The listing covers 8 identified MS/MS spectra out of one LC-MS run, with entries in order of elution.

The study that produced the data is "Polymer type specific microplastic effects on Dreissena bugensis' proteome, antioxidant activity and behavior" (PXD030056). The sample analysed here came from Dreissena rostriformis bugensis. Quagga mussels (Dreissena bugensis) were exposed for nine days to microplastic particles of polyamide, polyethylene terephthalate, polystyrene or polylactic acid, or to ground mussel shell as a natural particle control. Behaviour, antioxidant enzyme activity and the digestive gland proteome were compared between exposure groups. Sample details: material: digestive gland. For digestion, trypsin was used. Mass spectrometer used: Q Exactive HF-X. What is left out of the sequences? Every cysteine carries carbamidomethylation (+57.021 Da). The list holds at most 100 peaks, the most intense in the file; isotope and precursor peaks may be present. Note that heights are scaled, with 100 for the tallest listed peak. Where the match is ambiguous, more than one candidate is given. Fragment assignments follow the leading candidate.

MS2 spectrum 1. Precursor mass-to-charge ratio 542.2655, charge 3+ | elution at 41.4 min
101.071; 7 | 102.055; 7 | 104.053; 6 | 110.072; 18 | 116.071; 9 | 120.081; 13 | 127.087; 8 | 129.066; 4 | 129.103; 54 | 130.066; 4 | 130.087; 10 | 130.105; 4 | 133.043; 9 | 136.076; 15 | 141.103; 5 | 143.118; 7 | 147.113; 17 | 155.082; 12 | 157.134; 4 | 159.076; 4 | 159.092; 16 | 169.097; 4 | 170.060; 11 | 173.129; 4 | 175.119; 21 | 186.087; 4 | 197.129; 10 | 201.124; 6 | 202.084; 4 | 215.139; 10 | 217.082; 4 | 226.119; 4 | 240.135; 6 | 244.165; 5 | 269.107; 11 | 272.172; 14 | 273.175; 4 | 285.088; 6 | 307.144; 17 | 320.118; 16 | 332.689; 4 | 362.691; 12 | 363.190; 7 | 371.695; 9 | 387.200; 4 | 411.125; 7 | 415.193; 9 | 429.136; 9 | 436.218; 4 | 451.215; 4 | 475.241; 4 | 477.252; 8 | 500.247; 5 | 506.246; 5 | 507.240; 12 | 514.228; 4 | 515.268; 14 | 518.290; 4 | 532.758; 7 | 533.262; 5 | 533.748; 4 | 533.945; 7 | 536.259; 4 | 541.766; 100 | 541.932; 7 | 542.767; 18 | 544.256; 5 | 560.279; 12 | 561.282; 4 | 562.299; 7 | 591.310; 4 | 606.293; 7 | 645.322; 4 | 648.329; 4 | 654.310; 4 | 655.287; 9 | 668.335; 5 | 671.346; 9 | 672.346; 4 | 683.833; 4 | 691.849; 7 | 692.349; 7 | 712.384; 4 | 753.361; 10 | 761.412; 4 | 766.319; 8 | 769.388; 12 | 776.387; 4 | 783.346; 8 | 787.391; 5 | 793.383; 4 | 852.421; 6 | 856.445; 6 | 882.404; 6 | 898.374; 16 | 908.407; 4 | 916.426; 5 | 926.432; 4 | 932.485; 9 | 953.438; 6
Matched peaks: 147.113 = y1 +K | 307.144 = y2 +C | 477.252 = y4 +GL | 606.293 = y5 +E | 753.361 = y6 +F | 882.404 = y7 +E | 953.438 = y8 +A | 415.193 = b3 +REE | 671.346 = b5 +QK | 371.695 = b6(2+) +A | 436.218 = b7(2+) +E | 129.103 = y1-H2O | 130.087 = y1-NH3 | 532.758 = y9-NH3(2+) | 362.691 = b6-H2O(2+) | 387.200 = a3 | 536.259 = precursor-NH3(3+) | 541.932 = precursor(3+) | 101.071 = immonium Q | 102.055 = immonium E | 120.081 = immonium F | 133.043 = immonium C(cam) | 130.105 = y1-H2O isotope | 363.190 = b6-H2O(2+) isotope | 533.262 = y9-NH3(2+) isotope | 672.346 = b5 isotope
Leading candidate: REEQKAEFEGLCK at M+1, 99%
Cleavages seen: 8 of 12 | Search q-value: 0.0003 | Source protein: Histidine kinase/HSP90-like ATPase domain-containing protein (DPMN_094843, A0A9D4L5F0) | Order taken from the database: R1-E3, Q4-K5, G10-L11

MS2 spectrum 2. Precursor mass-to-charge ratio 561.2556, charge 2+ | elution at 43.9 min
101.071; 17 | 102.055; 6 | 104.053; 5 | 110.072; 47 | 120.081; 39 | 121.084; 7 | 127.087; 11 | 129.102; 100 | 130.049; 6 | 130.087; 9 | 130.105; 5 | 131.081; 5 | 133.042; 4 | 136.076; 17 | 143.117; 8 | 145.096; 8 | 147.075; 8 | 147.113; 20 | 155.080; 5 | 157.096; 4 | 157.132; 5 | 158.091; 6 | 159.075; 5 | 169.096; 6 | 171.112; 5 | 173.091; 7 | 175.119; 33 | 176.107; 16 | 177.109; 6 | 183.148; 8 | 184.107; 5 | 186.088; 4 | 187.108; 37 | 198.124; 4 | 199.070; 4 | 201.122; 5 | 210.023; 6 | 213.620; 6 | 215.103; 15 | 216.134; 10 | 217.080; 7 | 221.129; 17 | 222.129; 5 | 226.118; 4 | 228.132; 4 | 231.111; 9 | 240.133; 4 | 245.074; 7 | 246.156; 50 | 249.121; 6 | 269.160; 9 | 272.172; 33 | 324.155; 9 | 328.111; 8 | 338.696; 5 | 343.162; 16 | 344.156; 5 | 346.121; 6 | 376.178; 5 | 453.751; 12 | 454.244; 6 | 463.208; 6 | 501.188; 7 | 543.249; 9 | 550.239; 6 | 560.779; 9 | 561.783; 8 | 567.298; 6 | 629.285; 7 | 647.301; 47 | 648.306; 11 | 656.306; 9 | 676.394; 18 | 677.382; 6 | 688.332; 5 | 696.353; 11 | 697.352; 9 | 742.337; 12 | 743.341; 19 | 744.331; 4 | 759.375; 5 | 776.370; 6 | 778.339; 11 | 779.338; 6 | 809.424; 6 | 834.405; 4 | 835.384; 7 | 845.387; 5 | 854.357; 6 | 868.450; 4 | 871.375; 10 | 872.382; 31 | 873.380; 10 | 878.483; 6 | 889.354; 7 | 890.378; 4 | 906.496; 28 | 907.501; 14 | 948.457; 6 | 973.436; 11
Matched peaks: 147.113 = y1 +K | 376.178 = y3 +ND | 463.208 = y4 +S | 550.239 = y5 +S | 647.301 = y6 +P | 324.155 = y6(2+) | 778.339 = y7 +M | 215.103 = b2 +DV | 343.162 = b3 +Q | 129.102 = y1-H2O | 130.087 = y1-NH3 | 629.285 = y6-H2O | 187.108 = a2 | 101.071 = immonium Q | 104.053 = immonium M | 130.105 = y1-H2O isotope | 648.306 = y6 isotope | 779.338 = y7 isotope
Leading candidate: DVQMPSSNDK at M+1, 90%
Cleavages seen: 7 of 9 | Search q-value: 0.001 | Source protein: SSD domain-containing protein (DPMN_069915, A0A9D4BX38) | Order taken from the database: D1-V2, N8-D9

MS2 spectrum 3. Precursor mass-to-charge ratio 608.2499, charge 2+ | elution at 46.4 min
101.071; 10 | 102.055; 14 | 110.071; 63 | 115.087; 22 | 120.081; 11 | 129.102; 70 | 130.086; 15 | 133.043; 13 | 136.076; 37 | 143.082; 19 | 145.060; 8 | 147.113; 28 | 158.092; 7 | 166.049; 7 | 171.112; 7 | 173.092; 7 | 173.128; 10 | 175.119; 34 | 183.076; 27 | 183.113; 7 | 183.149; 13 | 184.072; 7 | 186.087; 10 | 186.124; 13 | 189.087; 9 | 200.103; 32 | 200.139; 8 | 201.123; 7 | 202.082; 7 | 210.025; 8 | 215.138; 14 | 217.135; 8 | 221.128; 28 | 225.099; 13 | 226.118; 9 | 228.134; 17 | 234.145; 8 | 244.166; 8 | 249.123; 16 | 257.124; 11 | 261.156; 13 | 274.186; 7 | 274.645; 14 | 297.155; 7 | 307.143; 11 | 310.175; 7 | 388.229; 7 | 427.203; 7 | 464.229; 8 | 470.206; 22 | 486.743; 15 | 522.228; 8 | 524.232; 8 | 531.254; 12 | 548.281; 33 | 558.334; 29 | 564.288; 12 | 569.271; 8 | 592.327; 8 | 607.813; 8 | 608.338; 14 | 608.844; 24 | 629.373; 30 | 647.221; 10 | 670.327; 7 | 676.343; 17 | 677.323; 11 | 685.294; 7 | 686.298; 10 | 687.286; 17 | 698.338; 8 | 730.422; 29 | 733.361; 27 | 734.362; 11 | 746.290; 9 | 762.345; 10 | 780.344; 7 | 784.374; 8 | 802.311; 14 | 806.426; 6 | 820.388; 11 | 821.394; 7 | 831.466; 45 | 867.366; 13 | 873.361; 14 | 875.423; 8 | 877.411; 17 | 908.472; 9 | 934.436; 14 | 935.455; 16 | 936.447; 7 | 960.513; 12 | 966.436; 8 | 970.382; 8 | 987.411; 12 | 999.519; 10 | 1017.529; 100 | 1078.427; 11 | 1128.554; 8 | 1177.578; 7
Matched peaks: 147.113 = y1 +K | 310.175 = y2 +Y | 470.206 = y3 +C | 569.271 = y4 +V | 1078.427 = y8 | 225.099 = b2 +HS | 647.221 = b5 +DCF | 746.290 = b6 +V | 129.102 = y1-H2O | 130.086 = y1-NH3 | 110.071 = immonium H | 120.081 = immonium F | 133.043 = immonium C(cam) | 136.076 = immonium Y
Leading candidate: HSDCFVCYK, 85% or anything else, 15%
Cleavages seen: 6 of 8 | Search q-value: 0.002 | Source protein: Uncharacterized protein (DPMN_053199, A0A9D4HQ08) | Termini: one end was not made by the enzyme | Order taken from the database: D3-F5

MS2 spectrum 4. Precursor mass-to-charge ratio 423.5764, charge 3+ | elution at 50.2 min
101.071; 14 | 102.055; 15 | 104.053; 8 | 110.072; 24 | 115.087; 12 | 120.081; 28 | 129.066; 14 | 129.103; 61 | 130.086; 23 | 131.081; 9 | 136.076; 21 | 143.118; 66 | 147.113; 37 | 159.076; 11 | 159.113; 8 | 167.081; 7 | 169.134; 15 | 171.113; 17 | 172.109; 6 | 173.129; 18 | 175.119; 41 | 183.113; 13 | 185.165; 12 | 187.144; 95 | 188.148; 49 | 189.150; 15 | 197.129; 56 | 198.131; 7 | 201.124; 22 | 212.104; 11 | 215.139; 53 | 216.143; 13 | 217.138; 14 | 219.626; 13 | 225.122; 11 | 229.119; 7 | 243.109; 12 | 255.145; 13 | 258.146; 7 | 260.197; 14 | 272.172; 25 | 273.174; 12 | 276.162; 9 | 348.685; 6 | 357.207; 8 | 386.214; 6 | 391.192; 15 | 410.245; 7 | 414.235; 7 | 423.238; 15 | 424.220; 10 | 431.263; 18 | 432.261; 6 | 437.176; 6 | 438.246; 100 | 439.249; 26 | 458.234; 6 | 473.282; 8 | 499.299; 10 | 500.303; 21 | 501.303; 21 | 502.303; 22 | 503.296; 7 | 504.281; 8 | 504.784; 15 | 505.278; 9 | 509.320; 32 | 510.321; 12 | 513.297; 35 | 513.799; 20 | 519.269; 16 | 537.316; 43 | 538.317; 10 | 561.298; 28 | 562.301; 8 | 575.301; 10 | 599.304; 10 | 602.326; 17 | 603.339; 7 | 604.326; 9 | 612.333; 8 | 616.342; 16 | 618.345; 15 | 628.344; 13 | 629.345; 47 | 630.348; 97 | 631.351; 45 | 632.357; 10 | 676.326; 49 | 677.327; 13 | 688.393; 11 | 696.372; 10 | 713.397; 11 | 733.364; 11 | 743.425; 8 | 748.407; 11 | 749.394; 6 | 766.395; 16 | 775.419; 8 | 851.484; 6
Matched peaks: 147.113 = y1 +K | 260.197 = y2 +L | 431.263 = y4 +GN | 502.303 = y5 +A | 616.342 = y6 +N | 713.397 = y7 +P | 513.297 = y10(2+) +GRV | 129.103 = y1-H2O | 130.086 = y1-NH3 | 414.235 = y4-NH3 | 696.372 = y7-NH3 | 348.685 = y7-NH3(2+) | 504.784 = y10-NH3(2+) | 225.122 = b2-H2O | 438.246 = b4-H2O | 219.626 = b4-H2O(2+) | 537.316 = b5-H2O | 748.407 = b7-H2O | 749.394 = b7-NH3 | 102.055 = a1 | 215.139 = a2 | 243.109 = internal NAG | 216.143 = a2 isotope | 439.249 = b4-H2O isotope | 513.799 = y10(2+) isotope | 538.317 = b5-H2O isotope
Leading candidate: EIGRVPNAGNLK at M+1, 99%
Cleavages seen: 7 of 11 | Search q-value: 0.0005 | Source protein: N-acetyltransferase domain-containing protein (DPMN_120169, A0A9D4JRU4) | Order taken from the database: E1-I2, G3-V5, G9-N10

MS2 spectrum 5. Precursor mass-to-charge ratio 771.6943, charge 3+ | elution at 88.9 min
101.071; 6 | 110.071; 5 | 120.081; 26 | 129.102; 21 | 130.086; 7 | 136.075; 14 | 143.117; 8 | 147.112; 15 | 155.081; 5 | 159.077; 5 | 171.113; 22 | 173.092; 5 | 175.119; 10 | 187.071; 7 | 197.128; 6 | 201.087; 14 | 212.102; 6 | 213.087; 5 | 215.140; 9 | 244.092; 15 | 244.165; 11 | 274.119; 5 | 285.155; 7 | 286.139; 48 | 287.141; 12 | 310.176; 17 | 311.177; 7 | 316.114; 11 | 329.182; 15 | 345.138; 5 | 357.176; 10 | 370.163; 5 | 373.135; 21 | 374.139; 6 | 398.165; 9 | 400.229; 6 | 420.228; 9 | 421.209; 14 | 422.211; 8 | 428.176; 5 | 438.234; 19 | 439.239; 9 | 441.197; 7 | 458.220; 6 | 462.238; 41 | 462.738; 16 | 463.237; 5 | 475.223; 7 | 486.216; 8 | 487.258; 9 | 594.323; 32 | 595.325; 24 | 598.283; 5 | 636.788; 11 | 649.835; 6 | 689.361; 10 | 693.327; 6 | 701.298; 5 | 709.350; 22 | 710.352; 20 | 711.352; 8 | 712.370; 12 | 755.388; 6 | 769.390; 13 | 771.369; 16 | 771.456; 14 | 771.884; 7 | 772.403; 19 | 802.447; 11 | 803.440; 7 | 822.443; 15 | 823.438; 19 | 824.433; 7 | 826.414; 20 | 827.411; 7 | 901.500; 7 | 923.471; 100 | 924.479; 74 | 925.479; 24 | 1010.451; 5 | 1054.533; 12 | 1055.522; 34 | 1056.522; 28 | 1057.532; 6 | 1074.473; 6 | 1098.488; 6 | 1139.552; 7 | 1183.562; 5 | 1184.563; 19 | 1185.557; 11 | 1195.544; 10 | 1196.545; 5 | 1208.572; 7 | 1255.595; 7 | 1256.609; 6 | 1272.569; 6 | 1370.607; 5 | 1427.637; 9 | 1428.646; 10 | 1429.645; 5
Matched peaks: 175.119 = y1 +R | 400.229 = y3 +PQ | 487.258 = y4 +S | 712.370 = y6 +PQ | 769.390 = y7 +G | 826.414 = y8 +G | 923.471 = y9 +P | 462.238 = y9(2+) | 598.283 = y5-NH3 | 1074.473 = y23-NH3(2+) | 212.102 = internal PGG | 101.071 = immonium Q | 120.081 = immonium F | 462.738 = y9(2+) isotope | 463.237 = y9(2+) 2nd isotope | 827.411 = y8 isotope | 924.479 = y9 isotope | 925.479 = y9 2nd isotope
Leading candidate: FGGGTTNFGTSFGSAPGGPQSPQR at M+1, 90%
Cleavages seen: 7 of 23 | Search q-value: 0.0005 | Source protein: PDZ domain-containing protein (DPMN_024123, A0A9D4RAH7) | Order taken from the database: F1-A15, P19-Q20, P22-Q23

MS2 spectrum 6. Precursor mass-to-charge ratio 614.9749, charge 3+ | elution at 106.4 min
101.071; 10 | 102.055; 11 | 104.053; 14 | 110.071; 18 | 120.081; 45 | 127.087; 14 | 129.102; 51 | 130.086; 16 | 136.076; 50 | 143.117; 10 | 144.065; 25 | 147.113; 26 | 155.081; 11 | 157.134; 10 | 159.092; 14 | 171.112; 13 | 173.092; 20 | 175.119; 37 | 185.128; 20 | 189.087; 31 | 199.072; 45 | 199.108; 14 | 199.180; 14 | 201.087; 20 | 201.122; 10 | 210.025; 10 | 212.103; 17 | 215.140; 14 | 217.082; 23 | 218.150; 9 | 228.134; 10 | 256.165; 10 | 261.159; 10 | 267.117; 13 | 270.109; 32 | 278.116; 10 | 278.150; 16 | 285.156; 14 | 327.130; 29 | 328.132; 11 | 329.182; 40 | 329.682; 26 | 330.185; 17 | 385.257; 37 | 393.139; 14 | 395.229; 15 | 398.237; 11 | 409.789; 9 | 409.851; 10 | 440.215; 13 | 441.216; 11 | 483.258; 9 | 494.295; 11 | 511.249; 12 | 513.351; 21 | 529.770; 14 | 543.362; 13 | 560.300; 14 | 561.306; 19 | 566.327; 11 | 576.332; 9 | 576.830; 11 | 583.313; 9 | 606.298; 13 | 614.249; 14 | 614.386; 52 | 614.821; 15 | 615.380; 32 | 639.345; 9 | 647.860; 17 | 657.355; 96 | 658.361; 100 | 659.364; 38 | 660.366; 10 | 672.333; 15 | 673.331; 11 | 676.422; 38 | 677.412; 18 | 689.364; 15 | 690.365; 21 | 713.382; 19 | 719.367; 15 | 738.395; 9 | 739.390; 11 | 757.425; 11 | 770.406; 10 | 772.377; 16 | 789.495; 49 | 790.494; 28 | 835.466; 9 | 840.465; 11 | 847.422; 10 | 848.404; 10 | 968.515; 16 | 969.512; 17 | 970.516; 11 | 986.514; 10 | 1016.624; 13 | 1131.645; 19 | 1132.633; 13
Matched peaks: 175.119 = y1 +R | 385.257 = y3 +PL | 513.351 = y4 +K | 676.422 = y5 +Y | 789.495 = y6 +L | 1016.624 = y8 +NI | 1131.645 = y9 +D | 566.327 = y9(2+) | 647.860 = y10(2+) +Y | 713.382 = y11(2+) +M | 217.082 = b2 +DT | 639.345 = y10-NH3(2+) | 199.072 = b2-H2O | 270.109 = b3-H2O | 189.087 = a2 | 393.139 = internal YDN | 102.055 = immonium E | 104.053 = immonium M | 136.076 = immonium Y | 790.494 = y6 isotope
Leading candidate: DTAEMYDNILYKPLR at M+1, 99%
Cleavages seen: 10 of 14 | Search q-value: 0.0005 | Source protein: Uncharacterized protein (DPMN_104925, A0A9D4HAW5) | Order taken from the database: D1-T2, A3-E4, N8-I9, P13-L14

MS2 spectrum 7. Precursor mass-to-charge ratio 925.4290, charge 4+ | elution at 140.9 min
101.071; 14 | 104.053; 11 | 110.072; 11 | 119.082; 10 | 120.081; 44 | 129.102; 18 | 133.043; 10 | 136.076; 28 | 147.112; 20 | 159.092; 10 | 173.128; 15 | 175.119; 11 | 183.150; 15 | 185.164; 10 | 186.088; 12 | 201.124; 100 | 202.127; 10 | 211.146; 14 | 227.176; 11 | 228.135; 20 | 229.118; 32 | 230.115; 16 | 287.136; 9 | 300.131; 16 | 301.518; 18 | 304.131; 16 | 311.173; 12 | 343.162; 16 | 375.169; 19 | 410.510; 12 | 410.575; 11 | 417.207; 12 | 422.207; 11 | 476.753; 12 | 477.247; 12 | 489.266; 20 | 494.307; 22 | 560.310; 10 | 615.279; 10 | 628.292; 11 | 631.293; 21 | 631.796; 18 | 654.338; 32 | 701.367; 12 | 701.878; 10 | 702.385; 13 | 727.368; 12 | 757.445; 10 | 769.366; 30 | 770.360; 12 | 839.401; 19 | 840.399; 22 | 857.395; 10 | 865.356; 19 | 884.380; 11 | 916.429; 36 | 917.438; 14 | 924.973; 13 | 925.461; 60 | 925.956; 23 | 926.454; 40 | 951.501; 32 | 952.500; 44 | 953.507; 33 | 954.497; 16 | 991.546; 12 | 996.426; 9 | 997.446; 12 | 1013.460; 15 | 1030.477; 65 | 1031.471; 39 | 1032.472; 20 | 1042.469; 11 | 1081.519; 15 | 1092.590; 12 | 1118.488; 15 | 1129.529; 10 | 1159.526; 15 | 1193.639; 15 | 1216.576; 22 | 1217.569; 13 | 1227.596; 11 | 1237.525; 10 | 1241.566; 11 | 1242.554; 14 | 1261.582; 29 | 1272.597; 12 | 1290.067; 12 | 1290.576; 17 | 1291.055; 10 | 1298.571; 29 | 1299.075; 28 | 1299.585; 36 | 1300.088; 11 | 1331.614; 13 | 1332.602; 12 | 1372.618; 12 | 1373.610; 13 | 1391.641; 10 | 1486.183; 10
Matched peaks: 147.112 = y1 +K | 494.307 = y4 +PHL | 654.338 = y5 +C | 769.366 = y6 +D | 916.429 = y7 +F | 1030.477 = y8 +N | 1129.529 = y9 +V | 1216.576 = y10 +S | 1331.614 = y11 +D | 1298.571 = y22(2+) | 229.118 = b2 +DI | 343.162 = b3 +N | 615.279 = b6 +GQS | 1241.566 = b23(2+) | 1391.641 = b26(2+) +SVN | 129.102 = y1-H2O | 1013.460 = y8-NH3 | 1290.067 = y22-NH3(2+) | 839.401 = b9-NH3 | 201.124 = a2 | 228.135 = internal AGV | 300.131 = internal NGQ | 304.131 = internal GVM[+15.9949] | 375.169 = internal AGVM[+15.9949] | 628.292 = internal PESADK | 101.071 = immonium Q | 104.053 = immonium M | 110.072 = immonium H | 120.081 = immonium F | 133.043 = immonium C(cam) | 202.127 = a2 isotope | 840.399 = b9-NH3 isotope | 917.438 = y7 isotope | 1217.569 = y10 isotope | 1290.576 = y22-NH3(2+) isotope | 1299.075 = y22(2+) isotope | 1299.585 = y22(2+) 2nd isotope | 1300.088 = y22(2+) 3rd isotope
Leading candidate: DINGQSIAGVM[+15.9949]PESADKVEDFFDSVNFDCPHLK at M+1, 85% or anything else, 15%
Cleavages seen: 13 of 32 | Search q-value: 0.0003 | Source protein: Chloride intracellular channel (DPMN_043868, A0A9D4D3I0) | Order taken from the database: D1-I2, G4-S6, I7-M11, P12-F22, P30-L32

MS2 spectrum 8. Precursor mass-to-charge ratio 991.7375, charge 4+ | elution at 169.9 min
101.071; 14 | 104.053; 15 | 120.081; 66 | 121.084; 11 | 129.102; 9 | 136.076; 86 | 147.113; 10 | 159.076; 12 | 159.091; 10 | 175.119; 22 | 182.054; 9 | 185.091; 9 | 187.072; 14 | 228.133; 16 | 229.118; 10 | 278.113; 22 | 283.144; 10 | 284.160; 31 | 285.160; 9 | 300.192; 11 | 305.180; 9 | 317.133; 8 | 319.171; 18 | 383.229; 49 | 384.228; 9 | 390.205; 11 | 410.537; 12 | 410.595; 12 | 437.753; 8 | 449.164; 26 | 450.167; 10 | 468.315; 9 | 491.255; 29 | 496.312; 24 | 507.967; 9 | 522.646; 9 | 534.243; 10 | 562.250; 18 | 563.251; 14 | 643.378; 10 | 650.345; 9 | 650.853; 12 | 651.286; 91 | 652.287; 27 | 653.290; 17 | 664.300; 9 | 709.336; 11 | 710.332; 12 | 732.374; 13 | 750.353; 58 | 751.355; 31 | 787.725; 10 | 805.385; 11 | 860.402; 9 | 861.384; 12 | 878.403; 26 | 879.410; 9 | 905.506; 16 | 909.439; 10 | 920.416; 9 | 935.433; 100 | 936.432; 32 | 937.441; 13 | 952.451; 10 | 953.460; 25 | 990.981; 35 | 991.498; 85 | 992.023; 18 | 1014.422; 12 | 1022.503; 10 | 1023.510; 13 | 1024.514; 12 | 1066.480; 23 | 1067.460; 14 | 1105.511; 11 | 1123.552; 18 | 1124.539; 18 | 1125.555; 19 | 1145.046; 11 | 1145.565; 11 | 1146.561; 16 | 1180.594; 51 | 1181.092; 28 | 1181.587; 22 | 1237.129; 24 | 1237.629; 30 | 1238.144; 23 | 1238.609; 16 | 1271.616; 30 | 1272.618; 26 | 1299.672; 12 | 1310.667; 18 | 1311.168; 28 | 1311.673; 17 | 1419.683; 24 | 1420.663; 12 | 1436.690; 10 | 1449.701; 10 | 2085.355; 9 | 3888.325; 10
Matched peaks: 175.119 = y1 +R | 319.171 = y3 +GS | 390.205 = y4 +A | 491.255 = y5 +T | 651.286 = y6 +C | 750.353 = y7 +V | 878.403 = y8 +Q | 935.433 = y9 +G | 1066.480 = y10 +M | 185.091 = b2 +SP | 284.160 = b3 +V | 383.229 = b4 +V | 496.312 = b5 +I | 643.378 = b6 +F | 1299.672 = b12 | 650.345 = b12(2+) | 1180.594 = b21(2+) | 1237.129 = b22(2+) +L | 1310.667 = b23(2+) +F | 860.402 = y8-H2O | 861.384 = y8-NH3 | 468.315 = a5 | 159.076 = internal DA-CO | 187.072 = internal DA | 228.133 = internal NL | 229.118 = internal LD | 278.113 = internal YN | 101.071 = immonium Q | 104.053 = immonium M | 120.081 = immonium F | 136.076 = immonium Y | 121.084 = immonium F isotope | 285.160 = b3 isotope | 384.228 = b4 isotope | 650.853 = b12(2+) isotope | 652.287 = y6 isotope | 653.290 = y6 2nd isotope | 751.355 = y7 isotope | 879.410 = y8 isotope | 936.432 = y9 isotope | 937.441 = y9 2nd isotope | 1181.092 = b21(2+) isotope | 1181.587 = b21(2+) 2nd isotope | 1237.629 = b22(2+) isotope | 1311.168 = b23(2+) isotope | 1311.673 = b23(2+) 2nd isotope
Leading candidate: SPVVIFKDANLDYVVEYAHQALFYNMGQVCTAGSR at M+1, 95% or SPVVIFKDANLDYVVEYAHQALFYN[+0.9840]MGQVCTAGSR, 5%
Cleavages seen: 18 of 34 | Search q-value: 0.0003 | Source protein: Aldehyde dehydrogenase (DPMN_143499, A0A9D4GH85) | Order taken from the database: S1-P2, K7-D12, Y13-A21, Y24-N25, G33-S34